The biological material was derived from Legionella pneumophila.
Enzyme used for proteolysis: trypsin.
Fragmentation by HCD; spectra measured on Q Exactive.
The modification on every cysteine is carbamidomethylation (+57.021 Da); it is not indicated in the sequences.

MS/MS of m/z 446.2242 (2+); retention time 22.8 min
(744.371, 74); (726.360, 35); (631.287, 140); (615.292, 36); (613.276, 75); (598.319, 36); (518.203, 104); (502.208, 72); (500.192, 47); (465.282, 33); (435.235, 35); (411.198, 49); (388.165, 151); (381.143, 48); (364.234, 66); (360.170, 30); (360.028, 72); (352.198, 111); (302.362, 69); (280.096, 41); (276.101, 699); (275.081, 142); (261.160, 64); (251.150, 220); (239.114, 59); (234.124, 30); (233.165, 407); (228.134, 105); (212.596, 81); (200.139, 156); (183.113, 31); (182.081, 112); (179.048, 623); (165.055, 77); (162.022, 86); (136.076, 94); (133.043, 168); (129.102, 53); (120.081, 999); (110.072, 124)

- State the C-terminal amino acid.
  That is cysteine (C).

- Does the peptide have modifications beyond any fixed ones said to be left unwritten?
  Nope.

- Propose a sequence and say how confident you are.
  FLLHTTC, 0.99

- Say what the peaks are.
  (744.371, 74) y6; (726.360, 35) y6-H2O; (631.287, 140) y5; (615.292, 36) n/a; (613.276, 75) y5-H2O; (598.319, 36) n/a; (518.203, 104) y4; (502.208, 72) n/a; (500.192, 47) y4-H2O; (465.282, 33) int(LLHT); (435.235, 35) n/a; (411.198, 49) n/a; (388.165, 151) n/a; (381.143, 48) y3; (364.234, 66) int(LLH); (360.170, 30) n/a; (360.028, 72) n/a; (352.198, 111) int(LHT); (302.362, 69) n/a; (280.096, 41) y2; (276.101, 699) n/a; (275.081, 142) n/a; (261.160, 64) b2; (251.150, 220) int(LH); (239.114, 59) int(HT); (234.124, 30) n/a; (233.165, 407) a2; (228.134, 105) n/a; (212.596, 81) n/a; (200.139, 156) n/a; (183.113, 31) n/a; (182.081, 112) n/a; (179.048, 623) y1; (165.055, 77) n/a; (162.022, 86) n/a; (136.076, 94) n/a; (133.043, 168) immonium C(cam); (129.102, 53) n/a; (120.081, 999) immonium F; (110.072, 124) immonium H